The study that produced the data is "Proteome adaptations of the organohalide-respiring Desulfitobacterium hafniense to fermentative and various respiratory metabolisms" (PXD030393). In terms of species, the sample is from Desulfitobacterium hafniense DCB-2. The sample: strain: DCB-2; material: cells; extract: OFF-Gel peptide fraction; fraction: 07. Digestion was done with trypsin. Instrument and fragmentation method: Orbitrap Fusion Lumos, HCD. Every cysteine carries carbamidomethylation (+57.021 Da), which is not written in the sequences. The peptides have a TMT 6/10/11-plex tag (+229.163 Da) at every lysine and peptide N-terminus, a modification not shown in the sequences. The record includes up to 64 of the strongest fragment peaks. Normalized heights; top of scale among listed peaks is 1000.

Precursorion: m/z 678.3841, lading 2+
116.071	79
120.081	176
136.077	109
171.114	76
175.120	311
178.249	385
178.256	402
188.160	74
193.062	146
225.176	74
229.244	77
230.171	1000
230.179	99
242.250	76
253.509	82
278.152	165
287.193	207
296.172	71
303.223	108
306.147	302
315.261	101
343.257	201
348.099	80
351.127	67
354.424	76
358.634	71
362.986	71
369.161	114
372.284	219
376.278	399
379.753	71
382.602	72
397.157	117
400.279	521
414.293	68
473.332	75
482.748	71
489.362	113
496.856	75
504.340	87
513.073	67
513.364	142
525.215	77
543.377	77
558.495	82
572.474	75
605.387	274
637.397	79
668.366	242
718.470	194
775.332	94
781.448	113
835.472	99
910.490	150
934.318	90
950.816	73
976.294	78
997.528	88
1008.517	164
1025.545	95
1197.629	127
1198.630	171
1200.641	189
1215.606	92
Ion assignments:
ion	m/z
y1	175.120
y7	835.472
y8	1025.545
b3	668.366
b4	781.448
b5	910.490
b6	997.528
y8-NH3	1008.517
a1	303.223
imm(F)	120.081
tag ion	230.171
Assignment: TW(+3.99)FLESALR
P(correct): 0.90
Chemical formula: C60[13C]4H99N14[15N]O17
Calculated monoisotopic mass: 1354.7448 Da
Precursor error: +6.5 ppm
Share of listed intensity explained: 26%
Backbone bonds with an ion: 7 of 8
Protein match: TIGR02678 family protein (Dhaf_2034, B8FRF6)
Order taken from the database: A7-L8